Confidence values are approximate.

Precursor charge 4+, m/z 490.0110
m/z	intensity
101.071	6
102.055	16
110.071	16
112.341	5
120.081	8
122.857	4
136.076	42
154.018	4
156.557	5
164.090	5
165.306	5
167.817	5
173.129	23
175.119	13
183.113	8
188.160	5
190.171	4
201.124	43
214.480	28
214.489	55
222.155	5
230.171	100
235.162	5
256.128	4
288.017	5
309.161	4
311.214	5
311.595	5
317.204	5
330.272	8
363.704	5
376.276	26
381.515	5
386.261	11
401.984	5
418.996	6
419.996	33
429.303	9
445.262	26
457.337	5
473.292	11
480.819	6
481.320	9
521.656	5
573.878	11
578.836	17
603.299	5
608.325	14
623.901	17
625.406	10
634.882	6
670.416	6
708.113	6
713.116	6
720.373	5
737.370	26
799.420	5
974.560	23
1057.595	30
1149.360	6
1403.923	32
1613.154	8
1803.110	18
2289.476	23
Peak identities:
m/z 101.071: immonium Q
m/z 102.055: immonium E
m/z 136.076: immonium Y
m/z 230.171: intact tag
m/z 317.204: b1
m/z 376.276: y1
m/z 445.262: b2
m/z 608.325: b3
m/z 737.370: b4
m/z 974.560: y6
m/z 1057.595: y7-CH4SO
Assignment: (+229.16)-SQYEVM(+15.99)AEQNRK(+229.16) 99%
Elemental formula: C77[13C]8H139N21[15N]2O27S
Bonds covered: 6 of 11
Species: Homo sapiens
Observed mass: 1956.015 Da
Residues the ladder does not order: V5-M6, A7-R11

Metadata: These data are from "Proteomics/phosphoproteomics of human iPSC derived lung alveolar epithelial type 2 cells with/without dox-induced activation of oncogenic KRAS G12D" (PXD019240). The analysed material came from Homo sapiens. The proteins were cleaved with trypsin. For these measurements the instrument was Q Exactive HF-X. Fragment peaks have been charge-reduced to 1+ wherever their charge could be determined.